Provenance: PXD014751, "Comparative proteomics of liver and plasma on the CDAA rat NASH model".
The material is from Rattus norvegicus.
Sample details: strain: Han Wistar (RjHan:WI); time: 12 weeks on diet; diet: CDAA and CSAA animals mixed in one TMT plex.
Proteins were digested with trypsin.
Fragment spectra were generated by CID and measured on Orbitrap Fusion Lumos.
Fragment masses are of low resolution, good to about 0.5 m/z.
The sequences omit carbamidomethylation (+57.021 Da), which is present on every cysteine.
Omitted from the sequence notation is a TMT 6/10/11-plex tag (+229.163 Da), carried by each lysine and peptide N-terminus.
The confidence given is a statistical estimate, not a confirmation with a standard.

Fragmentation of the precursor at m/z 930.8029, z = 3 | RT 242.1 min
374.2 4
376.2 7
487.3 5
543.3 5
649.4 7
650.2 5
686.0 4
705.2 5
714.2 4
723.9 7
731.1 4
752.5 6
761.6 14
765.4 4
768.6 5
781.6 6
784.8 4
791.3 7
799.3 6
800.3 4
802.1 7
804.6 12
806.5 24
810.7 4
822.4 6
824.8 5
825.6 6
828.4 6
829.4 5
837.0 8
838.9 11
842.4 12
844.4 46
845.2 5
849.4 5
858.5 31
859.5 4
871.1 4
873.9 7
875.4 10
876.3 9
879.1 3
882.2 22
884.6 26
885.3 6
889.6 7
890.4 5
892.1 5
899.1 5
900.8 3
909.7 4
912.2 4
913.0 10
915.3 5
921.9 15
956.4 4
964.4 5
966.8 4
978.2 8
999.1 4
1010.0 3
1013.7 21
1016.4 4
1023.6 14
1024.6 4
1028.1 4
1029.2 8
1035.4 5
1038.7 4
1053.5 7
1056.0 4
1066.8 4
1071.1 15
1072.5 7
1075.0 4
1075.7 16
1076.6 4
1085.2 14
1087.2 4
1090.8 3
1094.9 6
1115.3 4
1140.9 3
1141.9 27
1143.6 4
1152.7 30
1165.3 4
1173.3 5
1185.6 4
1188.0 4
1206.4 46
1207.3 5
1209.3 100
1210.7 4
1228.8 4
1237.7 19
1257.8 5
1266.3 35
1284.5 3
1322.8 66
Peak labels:
ion	m/z
y4	374.2
y5	487.3
y7	765.4
y10	1075.7
y16^2	884.6
b6	1023.6
b12^2	858.5
b15^2	1013.7
b16^2	1071.1
b17^2	1152.7
b18^2	1209.3
b20^2	1266.3
b21^2	1322.8
y16-H2O^2	875.4
y21^2 or b19^2	1237.7
b6 iso1	1024.6
y10 iso1	1076.6
Suggested sequence: SYWDLEFPHPTLPNVDYIGGLQ (almost certain, 99%)
Elemental formula: C129[13C]4H189N28[15N]O37
Monoisotopic mass: 2789.3904 Da
Intensity explained: 40%
Backbone bonds with an ion: 8 of 21
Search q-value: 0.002
Measured neutral mass: 2789.387 Da
Peptide ends: one end was not made by the enzyme
Order not shown by the fragments: S1-E6, F7-L12, P13-V15